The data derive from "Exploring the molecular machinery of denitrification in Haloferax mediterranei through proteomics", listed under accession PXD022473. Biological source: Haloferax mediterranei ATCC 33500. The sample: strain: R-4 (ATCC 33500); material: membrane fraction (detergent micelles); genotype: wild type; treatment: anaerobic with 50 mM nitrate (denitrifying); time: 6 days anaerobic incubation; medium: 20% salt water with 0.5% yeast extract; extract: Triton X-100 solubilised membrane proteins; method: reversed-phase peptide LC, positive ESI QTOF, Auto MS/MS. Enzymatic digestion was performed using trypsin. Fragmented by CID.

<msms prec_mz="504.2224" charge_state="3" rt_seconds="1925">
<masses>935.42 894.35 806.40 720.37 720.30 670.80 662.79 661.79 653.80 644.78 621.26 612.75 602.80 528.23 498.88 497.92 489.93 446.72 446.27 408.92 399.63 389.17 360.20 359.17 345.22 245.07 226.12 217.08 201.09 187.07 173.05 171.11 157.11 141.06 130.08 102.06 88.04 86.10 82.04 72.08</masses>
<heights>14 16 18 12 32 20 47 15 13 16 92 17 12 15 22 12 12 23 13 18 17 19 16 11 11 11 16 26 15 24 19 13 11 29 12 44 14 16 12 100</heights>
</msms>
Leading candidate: ADEYSHEEFVER
Confidence in the match: 60%
Observed mass: 1509.645 Da
Labelled peaks:
662.79 y10^2
720.30 y11^2 +D
187.07 b2 +AD
653.80 y10-H2O^2
72.08 immonium V
88.04 immonium D
102.06 immonium E